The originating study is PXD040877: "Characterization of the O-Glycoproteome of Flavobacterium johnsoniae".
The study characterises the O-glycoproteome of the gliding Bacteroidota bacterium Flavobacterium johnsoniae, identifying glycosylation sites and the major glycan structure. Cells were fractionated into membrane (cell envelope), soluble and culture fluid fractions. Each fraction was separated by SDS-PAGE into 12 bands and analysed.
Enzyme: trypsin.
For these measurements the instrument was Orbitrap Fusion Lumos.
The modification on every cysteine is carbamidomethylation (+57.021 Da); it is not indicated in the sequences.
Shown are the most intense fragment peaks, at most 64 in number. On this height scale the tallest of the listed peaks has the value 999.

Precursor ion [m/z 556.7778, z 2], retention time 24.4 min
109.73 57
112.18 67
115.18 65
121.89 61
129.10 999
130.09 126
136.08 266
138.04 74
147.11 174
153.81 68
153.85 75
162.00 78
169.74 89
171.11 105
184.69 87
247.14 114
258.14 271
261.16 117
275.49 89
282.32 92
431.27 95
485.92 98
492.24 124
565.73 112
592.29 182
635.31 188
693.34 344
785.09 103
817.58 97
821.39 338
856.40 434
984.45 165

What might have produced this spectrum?
KYWGGPYNK (prob. 99%)

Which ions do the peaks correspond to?
y1 = 147.11, y2 = 261.16, y6 = 635.31, y7 = 821.39, y8 = 984.45, b5 = 592.29, y1-18 = 129.10, y1-17 = 130.09, Y immonium = 136.08

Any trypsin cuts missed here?
Total missed: 1 (after K1).

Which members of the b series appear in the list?
b5.

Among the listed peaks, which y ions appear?
y1, y2, y6, y7 and y8.